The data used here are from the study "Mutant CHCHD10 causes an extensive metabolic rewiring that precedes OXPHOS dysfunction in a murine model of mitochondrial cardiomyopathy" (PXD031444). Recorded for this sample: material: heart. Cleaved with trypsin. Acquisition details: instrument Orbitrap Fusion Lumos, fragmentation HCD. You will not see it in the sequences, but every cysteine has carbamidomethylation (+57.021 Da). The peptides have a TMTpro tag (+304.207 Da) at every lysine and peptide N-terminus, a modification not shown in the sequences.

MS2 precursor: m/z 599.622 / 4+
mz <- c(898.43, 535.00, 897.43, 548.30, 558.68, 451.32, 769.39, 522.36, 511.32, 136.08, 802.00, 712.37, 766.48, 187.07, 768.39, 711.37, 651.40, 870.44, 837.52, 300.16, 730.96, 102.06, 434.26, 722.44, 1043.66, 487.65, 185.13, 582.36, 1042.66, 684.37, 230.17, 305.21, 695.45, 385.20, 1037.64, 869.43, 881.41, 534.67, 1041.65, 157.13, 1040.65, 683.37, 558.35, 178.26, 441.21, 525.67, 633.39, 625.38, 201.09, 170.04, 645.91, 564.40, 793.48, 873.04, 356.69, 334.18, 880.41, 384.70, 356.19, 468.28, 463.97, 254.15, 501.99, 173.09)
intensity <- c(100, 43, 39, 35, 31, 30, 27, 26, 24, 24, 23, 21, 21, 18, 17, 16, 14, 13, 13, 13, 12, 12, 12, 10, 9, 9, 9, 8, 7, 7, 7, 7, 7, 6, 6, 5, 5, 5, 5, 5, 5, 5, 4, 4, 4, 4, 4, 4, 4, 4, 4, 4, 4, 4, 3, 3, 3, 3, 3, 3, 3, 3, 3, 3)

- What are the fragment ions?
  y1 at 451.32 | y2 at 522.36 | y3 at 651.40 | y4 at 722.44 | y5 at 793.48 | y7^2 at 468.28 | b7^2 at 645.91 | b8^2 at 695.45 | b8^3 at 463.97 | b9^2 at 730.96 | b9^3 at 487.65 | b10^2 at 766.48 | b10^3 at 511.32 | b11^2 at 802.00 | b11^3 at 535.00 | b12^2 at 837.52 | b12^3 at 558.68 | b13^2 at 873.04 | b13^3 at 582.36 | b14^3 at 625.38 | y3-18 at 633.39 | E immonium at 102.06 | whole tag at 305.21

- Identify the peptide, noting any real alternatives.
  - GRKPGSVVAAAAAEAK - 0.99

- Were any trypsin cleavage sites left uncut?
  It contains 1, located after R2.